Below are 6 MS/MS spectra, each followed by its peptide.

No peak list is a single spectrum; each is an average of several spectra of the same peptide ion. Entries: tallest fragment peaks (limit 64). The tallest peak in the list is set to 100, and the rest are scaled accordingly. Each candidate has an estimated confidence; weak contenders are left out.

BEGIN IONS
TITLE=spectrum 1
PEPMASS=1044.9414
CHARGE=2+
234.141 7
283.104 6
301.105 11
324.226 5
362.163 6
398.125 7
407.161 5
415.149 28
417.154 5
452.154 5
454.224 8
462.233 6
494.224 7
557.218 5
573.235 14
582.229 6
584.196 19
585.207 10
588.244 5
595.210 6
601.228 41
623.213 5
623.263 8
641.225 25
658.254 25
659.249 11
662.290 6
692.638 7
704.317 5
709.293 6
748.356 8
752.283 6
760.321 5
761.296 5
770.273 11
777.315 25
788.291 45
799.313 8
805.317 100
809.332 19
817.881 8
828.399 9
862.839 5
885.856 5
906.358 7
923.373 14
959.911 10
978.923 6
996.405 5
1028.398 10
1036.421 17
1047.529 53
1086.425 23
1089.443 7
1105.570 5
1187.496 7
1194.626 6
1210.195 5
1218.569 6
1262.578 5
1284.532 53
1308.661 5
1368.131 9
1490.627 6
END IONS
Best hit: N[Deamidated]GQNWGFPTYNWEEMSK (90%); alternatively NGQ[Deamidated]NWGFPTYNWEEMSK (5%)
Elemental formula: C94H125N23O30S
Theoretical neutral mass: 2087.8683 Da
Bonds covered: 12 of 16
Order taken from the database: N1-Q3, E14-M15, S16-K17
Fragment annotation under the best match: 234.141 y2; 283.104 b3-H2O; 301.105 b3; 362.163 internal-PTY; 398.125 b4-NH3; 415.149 b4; 494.224 y4; 573.235 a5; 584.196 b5-NH3; 585.207 b5-NH3 iso1; 601.228 b5; 623.263 y5; 641.225 b6-NH3; 658.254 b6; 659.249 b6 iso1; 662.290 internal-PTYNW; 777.315 a7; 788.291 b7-NH3; 805.317 b7; 809.332 y6; 885.856 y14-H2O++; 906.358 y7-NH3; 923.373 y7; 978.923 y16-NH3++; 1036.421 precursor-NH3++; 1086.425 y8; 1187.496 y9; 1284.532 y10

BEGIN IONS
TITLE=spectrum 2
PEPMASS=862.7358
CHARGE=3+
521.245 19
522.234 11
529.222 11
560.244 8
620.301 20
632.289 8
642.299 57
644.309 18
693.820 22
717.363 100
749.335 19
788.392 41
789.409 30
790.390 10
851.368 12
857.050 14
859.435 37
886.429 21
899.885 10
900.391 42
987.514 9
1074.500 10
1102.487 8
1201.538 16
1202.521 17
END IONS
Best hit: LVGDGEAPFWEGPEDQAAPVGMGTR (90%)
Elemental formula: C113H168N30O38S
Theoretical neutral mass: 2585.1857 Da
Bonds covered: 9 of 24
Order taken from the database: L1-A7, P8-F9, W10-E11, G12-D15, G21-R25
Fragment annotation: 521.245 y5; 560.244 internal-PFWE; 620.301 y6; 642.299 b7; 717.363 y7; 749.335 y15-NH3++; 788.392 y8; 789.409 y8 iso1; 857.050 precursor-NH3+++; 859.435 y9; 886.429 b9; 987.514 y10; 1201.538 b11

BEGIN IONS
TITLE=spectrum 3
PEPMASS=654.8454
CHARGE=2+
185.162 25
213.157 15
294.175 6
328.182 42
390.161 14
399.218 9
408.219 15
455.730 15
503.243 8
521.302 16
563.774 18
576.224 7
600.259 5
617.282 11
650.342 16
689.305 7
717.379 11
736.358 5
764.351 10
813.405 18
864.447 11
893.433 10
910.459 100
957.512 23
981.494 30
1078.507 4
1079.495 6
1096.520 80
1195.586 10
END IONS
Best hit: LVDAPYELNFK (99%)
Elemental formula: C62H93N13O18
Theoretical neutral mass: 1307.6762 Da
Bonds covered: 9 of 10
Order taken from the database: F10-K11
Fragment annotation: 185.162 a2; 213.157 b2; 294.175 y2; 328.182 b3; 390.161 internal-PYE; 399.218 b4; 408.219 y3; 455.730 y7++; 503.243 internal-PYEL; 521.302 y4; 617.282 internal-PYELN; 650.342 y5; 764.351 internal-PYELNF; 813.405 y6; 893.433 y7-NH3; 910.459 y7; 981.494 y8; 1078.507 y9-H2O; 1079.495 y9-NH3; 1096.520 y9; 1195.586 y10

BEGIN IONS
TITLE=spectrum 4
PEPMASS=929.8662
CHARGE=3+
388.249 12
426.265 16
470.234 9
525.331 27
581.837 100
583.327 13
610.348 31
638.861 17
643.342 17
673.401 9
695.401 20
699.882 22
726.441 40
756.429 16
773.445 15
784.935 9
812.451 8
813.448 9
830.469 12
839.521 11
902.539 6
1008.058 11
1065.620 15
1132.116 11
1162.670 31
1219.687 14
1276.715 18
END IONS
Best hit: LIQAVFTGVPAGMLLGGPPELPAGLLQK (90%)
Elemental formula: C130H215N31O34S
Theoretical neutral mass: 2786.5768 Da
Bonds covered: 12 of 27
Order taken from the database: L1-A4, F6-T7, V9-L14, P19-E20, P22-L25, L26-K28
Fragment annotation: 388.249 y3; 426.265 b4; 470.234 internal-PAGML; 525.331 b5; 581.837 y11++; 583.327 internal-PAGMLL; 610.348 y12++; 638.861 y13++; 695.401 y14++; 726.441 y7; 773.445 b7; 812.451 b8-H2O; 813.448 b8-NH3; 830.469 b8; 839.521 y8; 1008.058 y21++; 1065.620 y10; 1132.116 y23++; 1162.670 y11; 1219.687 y12; 1276.715 y13

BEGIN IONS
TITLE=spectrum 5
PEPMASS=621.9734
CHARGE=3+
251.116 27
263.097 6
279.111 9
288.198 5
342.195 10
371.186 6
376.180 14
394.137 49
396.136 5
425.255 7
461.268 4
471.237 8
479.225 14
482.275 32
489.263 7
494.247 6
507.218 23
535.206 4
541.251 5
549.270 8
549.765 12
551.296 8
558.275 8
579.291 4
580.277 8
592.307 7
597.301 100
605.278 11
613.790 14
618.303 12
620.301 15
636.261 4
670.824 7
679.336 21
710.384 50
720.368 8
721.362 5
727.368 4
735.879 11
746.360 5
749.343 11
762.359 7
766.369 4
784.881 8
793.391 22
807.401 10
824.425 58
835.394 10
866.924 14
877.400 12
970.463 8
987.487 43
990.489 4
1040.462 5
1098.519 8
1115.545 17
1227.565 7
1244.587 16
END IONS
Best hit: MFDLIEQYNLN[Deamidated]GHIR (99%)
Elemental formula: C83H126N22O25S
Theoretical neutral mass: 1862.8985 Da
Bonds covered: 13 of 14
Taxon: Zea mays
Order taken from the database: I14-R15
Fragment annotation: 251.116 a2; 263.097 internal-FD; 279.111 b2; 288.198 y2; 342.195 internal-DLI; 371.186 internal-IEQ; 376.180 internal-FDL; 394.137 b3; 425.255 y3; 471.237 internal-DLIE; 479.225 a4; 482.275 y4; 489.263 internal-FDLI; 494.247 y8++; 507.218 b4; 535.206 internal-EQYN; 549.765 y9-NH3++; 558.275 y9++; 580.277 y5-NH3; 592.307 a5; 597.301 y5; 613.790 y10-H2O++; 620.301 b5; 670.824 y11-NH3++; 679.336 y11++; 710.384 y6; 727.368 y12-NH3++; 735.879 y12++; 749.343 b6; 784.881 y13-NH3++; 793.391 y13++; 807.401 y7-NH3; 824.425 y7; 866.924 y14++; 877.400 b7; 970.463 y8-NH3; 987.487 y8; 1040.462 b8; 1098.519 y9-NH3; 1115.545 y9; 1227.565 y10-NH3; 1244.587 y10

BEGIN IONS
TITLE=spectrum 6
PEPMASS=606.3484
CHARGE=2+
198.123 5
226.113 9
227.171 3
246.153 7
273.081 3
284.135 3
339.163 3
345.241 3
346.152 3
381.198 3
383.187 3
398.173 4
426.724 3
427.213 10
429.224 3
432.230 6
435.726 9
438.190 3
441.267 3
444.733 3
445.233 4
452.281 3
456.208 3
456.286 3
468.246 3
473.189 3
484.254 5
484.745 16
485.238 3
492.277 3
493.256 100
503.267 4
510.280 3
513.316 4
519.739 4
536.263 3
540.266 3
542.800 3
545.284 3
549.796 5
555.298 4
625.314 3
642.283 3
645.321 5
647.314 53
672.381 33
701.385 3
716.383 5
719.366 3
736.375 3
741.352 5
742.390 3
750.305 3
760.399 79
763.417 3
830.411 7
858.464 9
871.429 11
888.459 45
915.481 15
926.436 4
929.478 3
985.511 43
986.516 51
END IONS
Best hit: LLPQLGSAWAR (99%)
Elemental formula: C56H90N16O14
Theoretical neutral mass: 1210.6822 Da
Bonds covered: 8 of 10
Order taken from the database: G6-S7, A10-R11
Fragment annotation: 198.123 internal-PQ-CO; 226.113 internal-PQ; 227.171 b2; 246.153 y2; 432.230 y3; 435.726 y8-H2O++; 444.733 y8++; 452.281 b4; 484.254 y9-H2O++; 484.745 y9-NH3++; 485.238 y9-NH3++ iso1; 493.256 y9++; 503.267 y4; 549.796 y10++; 647.314 y6; 742.390 y7-H2O; 760.399 y7; 763.417 b8-NH3; 871.429 y8-NH3; 888.459 y8; 985.511 y9; 986.516 y9 iso1

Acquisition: The material is from Zea mays. For these spectra the fragmentation method was CID.